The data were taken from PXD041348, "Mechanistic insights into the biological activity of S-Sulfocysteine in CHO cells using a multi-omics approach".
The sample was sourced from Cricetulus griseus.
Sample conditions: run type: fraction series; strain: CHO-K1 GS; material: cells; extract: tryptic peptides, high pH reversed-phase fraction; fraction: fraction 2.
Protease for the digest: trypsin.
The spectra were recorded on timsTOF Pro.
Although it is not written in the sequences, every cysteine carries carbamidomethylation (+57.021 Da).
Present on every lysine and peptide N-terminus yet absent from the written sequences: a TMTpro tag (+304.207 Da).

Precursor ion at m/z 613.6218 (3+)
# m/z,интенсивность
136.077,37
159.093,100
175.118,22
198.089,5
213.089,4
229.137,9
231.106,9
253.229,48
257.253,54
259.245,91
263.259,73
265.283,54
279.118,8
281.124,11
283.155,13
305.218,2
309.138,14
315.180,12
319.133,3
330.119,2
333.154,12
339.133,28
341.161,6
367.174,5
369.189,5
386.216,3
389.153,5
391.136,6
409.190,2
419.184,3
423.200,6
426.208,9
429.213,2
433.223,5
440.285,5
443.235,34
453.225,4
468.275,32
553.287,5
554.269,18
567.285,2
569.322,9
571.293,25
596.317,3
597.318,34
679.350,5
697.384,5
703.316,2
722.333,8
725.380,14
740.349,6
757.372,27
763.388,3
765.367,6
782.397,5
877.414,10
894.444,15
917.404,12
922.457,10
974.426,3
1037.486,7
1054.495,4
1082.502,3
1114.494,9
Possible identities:
1) YEQGT[-18.0106]GCWQGPNR, probability 90%
Precursor error: -3.0 ppm | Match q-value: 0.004
Explained peaks: Y immonium at 136.077, W immonium at 159.093, y1 at 175.118, internal-GT[-18.0106]G at 198.089, y3-NH3 at 369.189, y3 at 386.216, y4-NH3 at 426.208, a1 at 440.285, y4 at 443.235, b1 at 468.275, y5-NH3 at 554.269, a2 at 569.322, y5 at 571.293, b2 at 597.318, a3 at 697.384, b3 at 725.380, y6-NH3 at 740.349, y6 at 757.372, b4-NH3 at 765.367, b4 at 782.397, y7 at 917.404, b6 at 922.457, y8 at 974.426, a7 at 1054.495, b7 at 1082.502, y10 at 1114.494